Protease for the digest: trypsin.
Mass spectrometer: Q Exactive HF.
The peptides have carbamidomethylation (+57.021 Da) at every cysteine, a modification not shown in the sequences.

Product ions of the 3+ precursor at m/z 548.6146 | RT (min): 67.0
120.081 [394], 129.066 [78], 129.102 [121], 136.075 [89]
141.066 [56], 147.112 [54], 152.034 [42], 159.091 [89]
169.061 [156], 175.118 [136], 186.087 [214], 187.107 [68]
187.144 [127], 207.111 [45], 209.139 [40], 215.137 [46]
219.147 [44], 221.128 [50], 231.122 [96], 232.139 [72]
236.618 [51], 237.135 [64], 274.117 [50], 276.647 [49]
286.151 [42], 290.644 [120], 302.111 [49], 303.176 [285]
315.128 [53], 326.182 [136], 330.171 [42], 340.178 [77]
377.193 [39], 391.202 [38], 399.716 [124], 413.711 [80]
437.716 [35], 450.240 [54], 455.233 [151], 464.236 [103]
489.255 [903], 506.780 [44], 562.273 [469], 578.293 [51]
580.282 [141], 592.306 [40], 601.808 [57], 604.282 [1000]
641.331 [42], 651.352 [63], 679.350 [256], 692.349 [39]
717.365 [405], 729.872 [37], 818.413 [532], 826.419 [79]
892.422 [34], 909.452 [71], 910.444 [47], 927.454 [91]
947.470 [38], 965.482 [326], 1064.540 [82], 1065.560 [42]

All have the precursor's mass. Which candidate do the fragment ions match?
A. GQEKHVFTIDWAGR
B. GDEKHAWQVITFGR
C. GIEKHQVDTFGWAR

A, that is, GQEKHVFTIDWAGR.

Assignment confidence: 99%
What each peak is:
imm(F)	120.081
internal AG	129.066
imm(W)	159.091
b2-NH3	169.061
y1	175.118
b2	186.087
internal TI-CO	187.144
internal HV-CO	209.139
internal TI	215.137
y2	232.139
y4-NH3^2	236.618
internal HV	237.135
internal DW-CO	274.117
y3-NH3	286.151
b5^2	290.644
internal DW	302.111
y3	303.176
b3	315.128
b6^2	340.178
b7^2	413.711
b8-H2O^2	455.233
b8^2	464.236
y4	489.255
b5-H2O	562.273
b10^2	578.293
b5	580.282
y10-H2O^2	592.306
y5	604.282
a6	651.352
b6	679.350
y6	717.365
y12^2	729.872
y7	818.413
b7	826.419
b8-H2O	909.452
b8-NH3	910.444
y8-H2O	947.470
y8	965.482
y9	1064.540